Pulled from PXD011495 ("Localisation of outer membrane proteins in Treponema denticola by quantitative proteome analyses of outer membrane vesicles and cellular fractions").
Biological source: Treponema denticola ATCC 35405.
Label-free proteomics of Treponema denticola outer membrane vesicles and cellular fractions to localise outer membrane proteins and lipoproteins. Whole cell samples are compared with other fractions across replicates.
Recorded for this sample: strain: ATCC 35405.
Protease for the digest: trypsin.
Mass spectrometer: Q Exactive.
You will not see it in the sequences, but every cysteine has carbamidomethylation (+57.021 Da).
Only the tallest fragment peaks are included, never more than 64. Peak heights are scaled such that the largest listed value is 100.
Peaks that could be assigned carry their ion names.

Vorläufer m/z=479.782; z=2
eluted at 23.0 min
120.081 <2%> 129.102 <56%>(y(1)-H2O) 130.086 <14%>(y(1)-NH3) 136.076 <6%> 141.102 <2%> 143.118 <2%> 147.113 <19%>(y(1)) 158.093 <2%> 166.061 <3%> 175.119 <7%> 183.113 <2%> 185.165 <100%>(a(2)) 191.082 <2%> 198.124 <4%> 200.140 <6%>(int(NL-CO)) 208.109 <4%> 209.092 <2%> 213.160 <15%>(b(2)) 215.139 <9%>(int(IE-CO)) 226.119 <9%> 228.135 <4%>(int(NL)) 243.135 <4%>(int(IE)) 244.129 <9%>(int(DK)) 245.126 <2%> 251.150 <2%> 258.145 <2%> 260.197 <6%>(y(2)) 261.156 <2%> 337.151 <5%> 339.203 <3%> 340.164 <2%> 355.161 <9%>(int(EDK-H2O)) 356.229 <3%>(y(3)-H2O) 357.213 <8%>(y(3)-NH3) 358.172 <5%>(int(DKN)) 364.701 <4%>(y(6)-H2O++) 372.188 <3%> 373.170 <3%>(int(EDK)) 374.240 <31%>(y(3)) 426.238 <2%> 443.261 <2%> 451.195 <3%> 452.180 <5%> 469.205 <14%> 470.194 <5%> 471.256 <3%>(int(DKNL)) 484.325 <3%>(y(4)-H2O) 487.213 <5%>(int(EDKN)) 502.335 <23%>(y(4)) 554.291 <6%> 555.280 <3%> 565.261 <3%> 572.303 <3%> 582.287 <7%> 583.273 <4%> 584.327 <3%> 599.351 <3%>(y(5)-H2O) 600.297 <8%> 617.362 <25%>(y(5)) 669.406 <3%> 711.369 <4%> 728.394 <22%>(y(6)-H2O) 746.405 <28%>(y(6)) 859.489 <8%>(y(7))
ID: VIEDKNLK (0.99)
Modifications: none
Bonds covered: 7 of 7
From protein: Oligopeptide/dipeptide ABC transporter, periplasmic peptide-binding protein, putative (TDE_0985, Q73P15)
Location: 54-61
Precursor neutral mass: 957.549 Da
Stretches of unproven order: none